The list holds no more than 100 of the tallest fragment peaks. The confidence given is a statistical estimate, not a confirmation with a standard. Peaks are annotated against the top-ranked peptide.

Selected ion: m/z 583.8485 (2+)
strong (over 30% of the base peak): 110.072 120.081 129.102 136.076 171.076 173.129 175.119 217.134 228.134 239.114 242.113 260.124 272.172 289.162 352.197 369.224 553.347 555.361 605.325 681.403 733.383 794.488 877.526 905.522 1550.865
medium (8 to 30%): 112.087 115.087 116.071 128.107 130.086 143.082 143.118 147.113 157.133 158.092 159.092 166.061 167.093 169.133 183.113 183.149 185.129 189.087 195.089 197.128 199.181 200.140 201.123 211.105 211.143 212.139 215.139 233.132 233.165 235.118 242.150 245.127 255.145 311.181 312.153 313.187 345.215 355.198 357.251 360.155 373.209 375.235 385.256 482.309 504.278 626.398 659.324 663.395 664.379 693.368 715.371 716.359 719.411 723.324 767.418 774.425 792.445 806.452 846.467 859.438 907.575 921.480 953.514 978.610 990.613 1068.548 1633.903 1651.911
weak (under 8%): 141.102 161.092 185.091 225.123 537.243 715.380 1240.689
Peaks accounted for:
| m/z | ion |
|---|---|
| 175.119 | y1 |
| 369.224 | y3 |
| 242.113 | b3-H2O |
| 681.403 | y6 |
| 794.488 | y7 |
| 260.124 | b3 |
| 171.076 | b2-H2O |
| 553.347 | y5 |
| 352.197 | y3-NH3 |
| 272.172 | y2 |
| 255.145 | y2-NH3 |
| 482.309 | y4 |
| 373.209 | b4 |
| 158.092 | y1-NH3 |
| 345.215 | a4 |
| 907.575 | y8 |
| 978.610 | y9 |
| 664.379 | y6-NH3 |
| 189.087 | b2 |
| 313.187 | internal-IQA |
| 112.087 | immonium R-NH3 |
| 355.198 | b4-H2O |
| 161.092 | a2 |
Candidate sequences:
  STALIQALPPR: almost certain
Elemental formula: C52H91N15O15; Precursor neutral mass: 1165.682 Da; Order not fixed by the main ion series: S1-T2

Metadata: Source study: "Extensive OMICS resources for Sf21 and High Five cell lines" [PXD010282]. Species in the dataset: Spodoptera frugiperda and Trichoplusia ni. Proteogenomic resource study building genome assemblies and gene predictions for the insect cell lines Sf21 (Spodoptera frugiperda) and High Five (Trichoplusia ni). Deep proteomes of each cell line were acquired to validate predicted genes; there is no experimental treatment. Recorded for this sample: strain: Sf21; material: cells; extract: tryptic peptides, high pH reversed-phase prefractionated; method: MaxQuant Andromeda peak list, HCD FTMS. The digest was prepared with trypsin. Fragment m/z values are singly charged equivalents where a charge could be assigned, and as recorded otherwise.